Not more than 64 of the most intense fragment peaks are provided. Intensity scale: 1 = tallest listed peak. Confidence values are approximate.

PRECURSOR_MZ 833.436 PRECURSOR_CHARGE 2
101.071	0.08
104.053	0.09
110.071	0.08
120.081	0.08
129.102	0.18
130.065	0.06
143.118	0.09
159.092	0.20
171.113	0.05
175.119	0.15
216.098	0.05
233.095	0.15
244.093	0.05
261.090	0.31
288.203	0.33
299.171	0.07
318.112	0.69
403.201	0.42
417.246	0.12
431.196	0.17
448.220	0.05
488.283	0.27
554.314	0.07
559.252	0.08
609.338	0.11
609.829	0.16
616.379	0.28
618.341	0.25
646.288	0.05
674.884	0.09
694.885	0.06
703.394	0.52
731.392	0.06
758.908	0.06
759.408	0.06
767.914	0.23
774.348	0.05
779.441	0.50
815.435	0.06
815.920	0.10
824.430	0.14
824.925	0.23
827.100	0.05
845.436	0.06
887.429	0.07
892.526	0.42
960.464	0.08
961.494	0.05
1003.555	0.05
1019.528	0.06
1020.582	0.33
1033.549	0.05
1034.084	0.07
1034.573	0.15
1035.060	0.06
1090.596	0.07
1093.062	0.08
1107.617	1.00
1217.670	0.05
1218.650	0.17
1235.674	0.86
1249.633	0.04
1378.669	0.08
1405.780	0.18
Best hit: MEGIQSQLYKAELR
How sure: almost certain, 99%
Close rivals: none
Modified residues: none
Elemental formula: C72H120N20O23S
Monoisotopic mass: 1664.8556 Da
Bond coverage: 13 of 13
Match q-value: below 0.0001
Source protein: Non-specific serine/threonine protein kinase (Amuc_1769, B2UMN1)
Neutral mass: 1664.857 Da
Residues whose order the peaks leave open: none
Labelled peaks:
| m/z | ion |
|---|---|
| 101.071 | imm Q |
| 104.053 | imm M |
| 143.118 | int GI-CO |
| 171.113 | int GI |
| 175.119 | y1 |
| 216.098 | int QS |
| 233.095 | a2 |
| 261.090 | b2 |
| 288.203 | y2 |
| 299.171 | int GIQ |
| 318.112 | b3 |
| 403.201 | a4 |
| 417.246 | y3 |
| 431.196 | b4 |
| 488.283 | y4 |
| 554.314 | y9 2+ |
| 559.252 | b5 |
| 609.338 | y10-H2O 2+ |
| 609.829 | y10-NH3 2+ |
| 616.379 | y5 |
| 618.341 | y10 2+ |
| 646.288 | b6 |
| 674.884 | y11 2+ |
| 694.885 | y12-NH3 2+ |
| 703.394 | y12 2+ |
| 758.908 | y13-H2O 2+ |
| 759.408 | y13-NH3 2+ |
| 767.914 | y13 2+ |
| 774.348 | b7 |
| 779.441 | y6 |
| 824.430 | precursor-H2O 2+ |
| 824.925 | precursor-NH3 2+ |
| 887.429 | b8 |
| 892.526 | y7 |
| 1003.555 | y8-NH3 |
| 1020.582 | y8 |
| 1090.596 | y9-NH3 |
| 1107.617 | y9 |
| 1217.670 | y10-H2O |
| 1218.650 | y10-NH3 |
| 1235.674 | y10 |
| 1249.633 | b11 |
| 1378.669 | b12 |
| 1405.780 | y12 |

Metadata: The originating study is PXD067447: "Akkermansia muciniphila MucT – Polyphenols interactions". Organism(s): Akkermansia muciniphila ATCC BAA-835. Sample conditions: strain: MucT (ATCC BAA-835); material: cells; medium: basal medium; treatment: vehicle control; time: 21 h. The proteins were cleaved with trypsin. Fragmentation was carried out by HCD, with Orbitrap Exploris 480 as the instrument.